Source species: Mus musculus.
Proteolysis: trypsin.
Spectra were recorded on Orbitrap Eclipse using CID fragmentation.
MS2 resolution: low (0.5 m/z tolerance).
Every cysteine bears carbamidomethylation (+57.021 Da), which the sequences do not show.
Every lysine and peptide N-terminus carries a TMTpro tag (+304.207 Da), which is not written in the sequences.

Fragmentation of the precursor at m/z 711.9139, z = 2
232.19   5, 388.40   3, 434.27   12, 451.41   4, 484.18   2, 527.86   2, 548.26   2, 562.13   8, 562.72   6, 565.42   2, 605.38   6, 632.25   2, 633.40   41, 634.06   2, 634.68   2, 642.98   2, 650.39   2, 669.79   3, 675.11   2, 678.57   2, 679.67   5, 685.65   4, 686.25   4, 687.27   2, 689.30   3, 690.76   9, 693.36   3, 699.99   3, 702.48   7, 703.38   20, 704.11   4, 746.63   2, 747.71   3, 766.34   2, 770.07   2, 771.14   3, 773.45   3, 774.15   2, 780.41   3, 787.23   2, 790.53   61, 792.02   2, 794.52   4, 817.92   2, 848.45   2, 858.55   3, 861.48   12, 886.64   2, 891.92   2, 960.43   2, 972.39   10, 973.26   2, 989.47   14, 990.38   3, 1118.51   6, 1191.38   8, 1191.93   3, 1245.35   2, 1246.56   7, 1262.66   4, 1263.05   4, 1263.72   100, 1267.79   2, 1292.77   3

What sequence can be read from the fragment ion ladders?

From precursor m/z 711.9139 and charge 2+, the neutral mass comes to 1421.813 Da.

Reading from the C-terminal end, the y series starts at water plus a proton (19.018):
y1 451.41: +432.39 = K(+304.21)
y2 565.42: +114.01 = N
y3 693.36: +127.94 = Q
y4 790.53: +97.17 = P
y5 861.48: +70.95 = A
y6 989.47: +127.99 = Q
Gap between the last y ion and the whole peptide (MH+): 433.35 = E with the terminal +304.21

b series read N-terminus first; origin at a proton (1.007):
b1 434.27: +433.26 = E with the terminal +304.21
b3 633.40: +199.13 = possibly A + Q (order not shown)
b5 858.55: +225.15 = possibly P + Q (order not shown)
b6 972.39: +113.84 = N
Subtract the last b ion from the whole peptide (MH+, less water): 432.42 = K(+304.21)

With a calculated mass of 1421.812 Da, EQAPQNK is the matched peptide.

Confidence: 99%
Fragment annotation: b1 at 434.27 | y1 at 451.41 | y2 at 565.42 | a3 at 605.38 | b3 at 633.40 | y3 at 693.36 | y4-NH3 at 773.45 | y4 at 790.53 | b5 at 858.55 | y5 at 861.48 | b6 at 972.39 | b6 isotope at 973.26 | y6 at 989.47 | y6 isotope at 990.38